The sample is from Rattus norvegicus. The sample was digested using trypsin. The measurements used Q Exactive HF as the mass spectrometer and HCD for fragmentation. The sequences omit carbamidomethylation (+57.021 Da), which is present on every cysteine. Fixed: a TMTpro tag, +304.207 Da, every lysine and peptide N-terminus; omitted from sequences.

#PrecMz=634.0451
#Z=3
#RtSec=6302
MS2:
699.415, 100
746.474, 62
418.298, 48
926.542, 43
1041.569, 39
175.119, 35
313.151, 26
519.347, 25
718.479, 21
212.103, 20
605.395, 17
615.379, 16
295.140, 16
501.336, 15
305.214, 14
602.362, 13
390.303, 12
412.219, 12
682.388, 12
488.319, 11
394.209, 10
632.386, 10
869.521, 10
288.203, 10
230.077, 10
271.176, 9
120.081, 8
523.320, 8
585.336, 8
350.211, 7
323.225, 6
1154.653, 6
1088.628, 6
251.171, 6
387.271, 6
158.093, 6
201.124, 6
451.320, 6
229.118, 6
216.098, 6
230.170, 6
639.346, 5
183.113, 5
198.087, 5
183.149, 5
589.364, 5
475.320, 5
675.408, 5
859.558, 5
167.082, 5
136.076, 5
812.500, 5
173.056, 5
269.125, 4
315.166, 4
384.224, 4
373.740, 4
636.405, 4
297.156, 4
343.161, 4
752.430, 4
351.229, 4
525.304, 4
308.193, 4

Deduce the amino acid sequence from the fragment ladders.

The 3+ precursor at m/z 634.0451 corresponds to a neutral mass of 1899.113 Da.

From the C-terminus, the y series, with water plus one proton (19.018) as its origin:
y1 175.119: +156.101 = R
y2 288.203: +113.084 = L/I
y3 387.271: +99.068 = V
y4 488.319: +101.048 = T
y5 602.362: +114.043 = N
y6 699.415: +97.053 = P
y7 812.500: +113.085 = L/I
y8 869.521: +57.021 = G
y9 926.542: +57.021 = G
y10 1041.569: +115.027 = D
y11 1154.653: +113.084 = L/I
Step from the last y ion to MH+: 745.47 = a gap of unknown composition

b ladder (N-terminus first), start = proton (1.007):
b1 418.298: +417.291 = L/I with the terminal +304.21
b2 519.347: +101.049 = T
b4 746.474: +227.127 = a gap that may be A + R, or L/I + N, or Q + V (this step gives no order)
b5 859.558: +113.084 = L/I
b 1088.628: +229.070 = a gap that may be D + N (this step gives no order)

These singly charged ions give only part of the sequence: LT<gap 227.127>LDGGLPNTVLR. Any L could be I.

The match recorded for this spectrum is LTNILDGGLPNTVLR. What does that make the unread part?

Gap 227.127 -> NI (227.127)
Its calculated mass is 1899.111 Da, and the precursor gives 1899.113.

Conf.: 99%
Peak assignments:
| m/z | ion |
|---|---|
| 158.093 | y1-NH3 |
| 173.056 | int. DG |
| 175.119 | y1 |
| 183.113 | int. TV-H2O |
| 198.087 | int. TN-H2O |
| 201.124 | int. TV |
| 212.103 | int. PN |
| 216.098 | int. TN |
| 229.118 | int. LD |
| 230.077 | int. DGG |
| 271.176 | y2-NH3 |
| 288.203 | y2 |
| 295.140 | int. PNT-H2O |
| 297.156 | int. NTV-H2O |
| 305.214 | tag ion |
| 313.151 | int. PNT |
| 315.166 | int. NTV |
| 343.161 | int. LDGG |
| 350.211 | y6++ |
| 387.271 | y3 |
| 390.303 | a1 |
| 412.219 | int. PNTV |
| 418.298 | b1 |
| 488.319 | y4 |
| 501.336 | b2-H2O |
| 519.347 | b2 |
| 525.304 | int. PNTVL |
| 585.336 | y5-NH3 |
| 602.362 | y5 |
| 605.395 | a3 |
| 615.379 | b3-H2O |
| 682.388 | y6-NH3 |
| 699.415 | y6 |
| 718.479 | a4 |
| 746.474 | b4 |
| 812.500 | y7 |
| 859.558 | b5 |
| 869.521 | y8 |
| 926.542 | y9 |
| 1041.569 | y10 |
| 1088.628 | b8 |
| 1154.653 | y11 |